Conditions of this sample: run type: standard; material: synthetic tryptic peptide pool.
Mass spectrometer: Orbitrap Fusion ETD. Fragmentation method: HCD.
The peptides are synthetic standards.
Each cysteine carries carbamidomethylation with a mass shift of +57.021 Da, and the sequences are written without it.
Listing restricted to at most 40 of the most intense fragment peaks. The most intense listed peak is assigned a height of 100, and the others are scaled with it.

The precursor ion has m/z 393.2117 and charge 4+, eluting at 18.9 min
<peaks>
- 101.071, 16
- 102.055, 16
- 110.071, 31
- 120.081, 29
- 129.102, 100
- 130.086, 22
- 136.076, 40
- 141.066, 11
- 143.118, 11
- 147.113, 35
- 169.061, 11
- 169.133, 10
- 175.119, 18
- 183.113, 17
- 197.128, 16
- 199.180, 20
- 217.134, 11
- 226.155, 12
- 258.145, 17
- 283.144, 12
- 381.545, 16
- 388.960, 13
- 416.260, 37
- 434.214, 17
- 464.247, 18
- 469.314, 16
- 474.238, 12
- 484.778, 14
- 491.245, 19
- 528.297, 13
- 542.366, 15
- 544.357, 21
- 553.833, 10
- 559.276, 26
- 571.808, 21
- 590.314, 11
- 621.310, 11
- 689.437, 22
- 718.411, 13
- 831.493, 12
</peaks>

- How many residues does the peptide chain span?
  The peptide has 14 residues.

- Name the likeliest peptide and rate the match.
  QGELSSHIKVSEQK (near certain, 99%)

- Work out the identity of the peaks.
  y1-H2O at 129.102, y1 at 147.113, immonium H at 110.071, y1-NH3 at 130.086, y10++ at 571.808, y4 at 491.245, y2-NH3 at 258.145, y10+++ at 381.545, immonium E at 102.055, a1 at 101.071, y8++ at 484.778, y9++ at 528.297, y6 at 718.411, precursor-NH3++++ at 388.960, y7 at 831.493, y5 at 590.314, b2-NH3 at 169.061

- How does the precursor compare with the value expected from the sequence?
  m/z calculated: 393.2112. Resulting error: +1.2 ppm.

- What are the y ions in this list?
  y1, y4, y5, y6, y7, y8, y9 and y10.

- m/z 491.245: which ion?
  m/z 491.245, ion y4, the last 4 residues (SEQK), charge 1+.